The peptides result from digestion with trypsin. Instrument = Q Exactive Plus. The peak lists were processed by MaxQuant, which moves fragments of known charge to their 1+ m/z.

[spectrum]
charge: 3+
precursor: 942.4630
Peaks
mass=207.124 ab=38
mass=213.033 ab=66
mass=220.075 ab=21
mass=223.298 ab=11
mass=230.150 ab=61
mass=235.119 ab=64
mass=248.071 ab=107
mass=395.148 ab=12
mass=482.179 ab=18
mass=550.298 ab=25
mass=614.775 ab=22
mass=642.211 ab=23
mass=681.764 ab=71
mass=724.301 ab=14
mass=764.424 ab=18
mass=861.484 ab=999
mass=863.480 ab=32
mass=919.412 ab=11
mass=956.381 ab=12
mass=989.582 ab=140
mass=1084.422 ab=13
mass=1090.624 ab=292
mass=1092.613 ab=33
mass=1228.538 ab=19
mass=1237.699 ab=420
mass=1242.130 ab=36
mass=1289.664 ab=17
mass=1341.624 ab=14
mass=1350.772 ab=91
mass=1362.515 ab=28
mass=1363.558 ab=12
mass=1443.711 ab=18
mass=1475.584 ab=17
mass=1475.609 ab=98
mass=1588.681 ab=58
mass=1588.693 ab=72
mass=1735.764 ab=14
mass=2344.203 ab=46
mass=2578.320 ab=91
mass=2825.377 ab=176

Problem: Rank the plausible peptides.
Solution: SC(cam)PHC(cam)GKEQYDLIFTKPTIFVER, 0.99

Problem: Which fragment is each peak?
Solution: 861.484 [y7]; 1237.699 [y10]; 1090.624 [y9]; 2825.377 [parent]; 989.582 [y8]; 248.071 [b2]; 1475.609 [b12]; 1350.772 [y11]; 2578.320 [y21]; 1588.693 [b13]; 681.764 [b11++]; 235.119 [int(PH)]; 230.150 [int(TK)]; 2344.203 [y19]; 207.124 [int(PH-CO)]; 1362.515 [b11]; 550.298 [y4]; 642.211 [b5]; 220.075 [a2]; 482.179 [b4]; 764.424 [y6]; 1289.664 [y21++]; 1735.764 [b14]; 1084.422 [b9]; 956.381 [b8]; 395.148 [int(C(cam)PH)]

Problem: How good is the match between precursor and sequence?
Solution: The calculated m/z is 942.4632, so the error is -0.2 ppm.

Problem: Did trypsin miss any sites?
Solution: 1 in total, after K7.

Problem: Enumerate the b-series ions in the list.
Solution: b2, b4, b5, b8, b9, b11, b12, b13 and b14.

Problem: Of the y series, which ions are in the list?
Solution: y4, y6, y7, y8, y9, y10, y11, y19 and y21.